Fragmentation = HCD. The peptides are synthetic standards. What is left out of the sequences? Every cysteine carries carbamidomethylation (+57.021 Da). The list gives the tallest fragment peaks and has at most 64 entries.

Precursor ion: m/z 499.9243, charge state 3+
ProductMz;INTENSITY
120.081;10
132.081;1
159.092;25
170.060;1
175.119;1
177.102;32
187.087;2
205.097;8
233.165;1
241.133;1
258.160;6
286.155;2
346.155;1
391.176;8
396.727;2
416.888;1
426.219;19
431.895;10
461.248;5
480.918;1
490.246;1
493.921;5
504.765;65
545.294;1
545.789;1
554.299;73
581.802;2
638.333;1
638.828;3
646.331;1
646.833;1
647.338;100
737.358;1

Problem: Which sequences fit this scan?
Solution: GFWVSEQYGRLR
Match probability: 0.99

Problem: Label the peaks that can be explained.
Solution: 647.34 -> y10^2, 554.30 -> y9^2, 504.77 -> y8^2, 177.10 -> a2, 159.09 -> immonium W, 431.90 -> y10^3, 120.08 -> immonium F, 391.18 -> b3, 205.10 -> b2, 258.16 -> internal WV-28, 493.92 -> parent-18^3, 461.25 -> y7^2, 638.83 -> y10-17^2, 286.16 -> internal WV, 187.09 -> b2-18, 396.73 -> y6^2, 490.25 -> b4, 480.92 -> y11^3, 545.79 -> y9-17^2, 175.12 -> y1, 545.29 -> y9-18^2, 638.33 -> y10-18^2